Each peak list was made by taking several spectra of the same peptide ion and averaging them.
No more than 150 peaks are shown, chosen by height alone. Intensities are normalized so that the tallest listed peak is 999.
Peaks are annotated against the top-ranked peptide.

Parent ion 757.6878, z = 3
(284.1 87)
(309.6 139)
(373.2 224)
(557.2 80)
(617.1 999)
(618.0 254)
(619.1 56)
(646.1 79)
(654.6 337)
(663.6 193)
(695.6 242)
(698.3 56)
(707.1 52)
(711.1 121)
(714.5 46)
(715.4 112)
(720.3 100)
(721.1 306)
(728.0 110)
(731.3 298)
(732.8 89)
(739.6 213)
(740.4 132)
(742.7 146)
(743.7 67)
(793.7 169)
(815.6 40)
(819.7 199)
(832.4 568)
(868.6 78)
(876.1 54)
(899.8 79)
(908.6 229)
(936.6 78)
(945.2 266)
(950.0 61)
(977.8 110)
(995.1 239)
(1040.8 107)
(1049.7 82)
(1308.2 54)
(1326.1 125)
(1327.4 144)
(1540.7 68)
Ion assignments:
| m/z | ion |
|---|---|
| 373.2 | y3 |
| 617.1 | y5 |
| 731.3 | y6 |
| 832.4 | y7 |
| 654.6 | y11^2 |
| 728.0 | y12^2 |
| 793.7 | y13^2 |
| 908.6 | y15^2 |
| 284.1 | b3 |
| 557.2 | b6 |
| 663.6 | b12^2 |
| 720.3 | b13^2 |
| 1540.7 | b14 |
| 876.1 | b16^2 |
| 950.0 | b17^2 |
| 711.1 | b13-H2O^2 |
| 945.2 | y8 or b9-H2O |
| 618.0 | y5+i |
Sequence: AVITATQMM(+15.99)ESM(+15.99)ITNPM(+15.99)PTR, 0.45 or AVITATQM(+15.99)M(+15.99)ESMITNPM(+15.99)PTR, 0.40 or AVITATQM(+15.99)MESM(+15.99)ITNPM(+15.99)PTR, 0.10
The peaks do not settle the modification site.
Source protein: Pyruvate kinase II (pykA, P21599)
Location: 279-298
Protein's organism: Escherichia coli

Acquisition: Sample from Escherichia coli. Peptide fragmentation: CID. Low-resolution MS/MS; allow 0.5 m/z on fragment masses.